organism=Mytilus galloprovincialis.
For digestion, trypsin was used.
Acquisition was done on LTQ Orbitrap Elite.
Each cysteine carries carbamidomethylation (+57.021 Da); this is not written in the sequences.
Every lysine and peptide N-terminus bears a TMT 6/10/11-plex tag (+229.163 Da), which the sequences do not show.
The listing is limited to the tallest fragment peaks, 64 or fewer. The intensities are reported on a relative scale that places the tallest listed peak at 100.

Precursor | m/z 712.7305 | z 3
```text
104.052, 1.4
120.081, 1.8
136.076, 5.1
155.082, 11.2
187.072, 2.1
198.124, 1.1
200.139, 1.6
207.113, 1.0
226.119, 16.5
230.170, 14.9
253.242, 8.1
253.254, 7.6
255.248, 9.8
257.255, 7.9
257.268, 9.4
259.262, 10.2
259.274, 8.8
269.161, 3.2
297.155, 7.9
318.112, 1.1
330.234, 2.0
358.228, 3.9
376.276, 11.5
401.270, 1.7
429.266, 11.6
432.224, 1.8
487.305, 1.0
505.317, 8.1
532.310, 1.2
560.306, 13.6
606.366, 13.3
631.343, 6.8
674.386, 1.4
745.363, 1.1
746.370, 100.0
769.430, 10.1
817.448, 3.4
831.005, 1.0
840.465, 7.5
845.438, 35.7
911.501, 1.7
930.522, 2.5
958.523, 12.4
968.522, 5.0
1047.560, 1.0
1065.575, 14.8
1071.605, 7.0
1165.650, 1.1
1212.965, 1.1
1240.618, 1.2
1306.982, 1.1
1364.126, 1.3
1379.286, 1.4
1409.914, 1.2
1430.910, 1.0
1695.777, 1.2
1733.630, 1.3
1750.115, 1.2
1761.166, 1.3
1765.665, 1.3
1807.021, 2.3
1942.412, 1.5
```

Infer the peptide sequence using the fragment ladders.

For precursor m/z 712.7305 and charge 3+: neutral mass 2135.170 Da.

y series, C-terminal end first, starting from the mass of water plus a proton (19.018):
y1 376.276: +357.258 = K(+229.16)
y2 505.317: +129.041 = E
y3 606.366: +101.049 = T
y4 769.430: +163.064 = Y
y5 840.465: +71.035 = A
y6 911.501: +71.036 = A
y7 968.522: +57.021 = G
y8 1065.575: +97.053 = P
MH+ exceeds the last y ion by 1070.60, corresponding to a gap, not read here

b series (read from the N-terminus; start 1.007, a proton):
b? 358.228: +357.221 = a mass that would fit Q, or A + G, after taking off the terminal +229.16
b? 429.266: +71.038 = A
b? 560.306: +131.040 = M
b? 631.343: +71.037 = A
b? 746.370: +115.027 = D
b? 845.438: +99.068 = V
b? 958.523: +113.085 = L/I
b? 1071.605: +113.082 = L/I

The steps fix [gap 357.221]AMADVLLPGAAYTEK, where a mass stands for residues that they leave open. Read L as L or I.

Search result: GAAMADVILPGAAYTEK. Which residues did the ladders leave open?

- [+229.1629]-GA: calculated 357.222, observed 357.221
Total: 2135.170 Da calculated, 2135.170 Da from the precursor.

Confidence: almost certain
Ion assignments: 104.05 = imm. M; 136.08 = imm. Y; 155.08 = int. PG; 187.07 = int. AD; 226.12 = int. PGA; 230.17 = tag ion; 297.16 = int. PGAA; 318.11 = int. MAD; 330.23 = a2; 358.23 = b2; 376.28 = y1; 401.27 = a3; 429.27 = b3; 487.31 = y2-H2O; 505.32 = y2; 532.31 = a4; 560.31 = b4; 606.37 = y3; 631.34 = b5; 746.37 = b6; 769.43 = y4; 817.45 = a7; 840.47 = y5; 845.44 = b7; 911.50 = y6; 930.52 = a8; 958.52 = b8; 968.52 = y7; 1047.56 = y8-H2O; 1065.58 = y8; 1071.61 = b9